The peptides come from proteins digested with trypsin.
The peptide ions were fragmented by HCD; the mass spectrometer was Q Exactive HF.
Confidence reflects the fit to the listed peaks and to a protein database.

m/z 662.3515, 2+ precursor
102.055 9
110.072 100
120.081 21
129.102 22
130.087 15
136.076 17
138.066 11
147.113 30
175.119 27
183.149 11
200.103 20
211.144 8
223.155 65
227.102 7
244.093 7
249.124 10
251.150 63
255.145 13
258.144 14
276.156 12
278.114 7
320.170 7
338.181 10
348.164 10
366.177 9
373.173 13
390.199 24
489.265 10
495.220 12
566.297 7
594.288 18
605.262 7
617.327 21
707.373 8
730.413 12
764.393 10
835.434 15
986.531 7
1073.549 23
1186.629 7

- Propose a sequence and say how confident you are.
  HLDEVIGAVNEK - 99%

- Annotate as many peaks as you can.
  147.113,y(1)
276.156,y(2)
390.199,y(3)
489.265,y(4)
617.327,y(6)
730.413,y(7)
1073.549,y(10)
1186.629,y(11)
251.150,b(2)
366.177,b(3)
495.220,b(4)
594.288,b(5)
707.373,b(6)
764.393,b(7)
835.434,b(8)
129.102,y(1)-H2O
130.087,y(1)-NH3
258.144,y(2)-H2O
373.173,y(3)-NH3
348.164,b(3)-H2O
223.155,a(2)
338.181,a(3)
566.297,a(5)
244.093,internal-NE
102.055,imm(E)
110.072,imm(H)

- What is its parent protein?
  Pumilio domain-containing protein 12 (puf-12, Q09622, Caenorhabditis elegans), residues 420 to 431.

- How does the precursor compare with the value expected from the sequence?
  Against the calculated m/z of 662.3488, the error is +4.1 ppm.

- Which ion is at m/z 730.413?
  m/z 730.413 = y(7); the last 7 residues (IGAVNEK), charge 1+.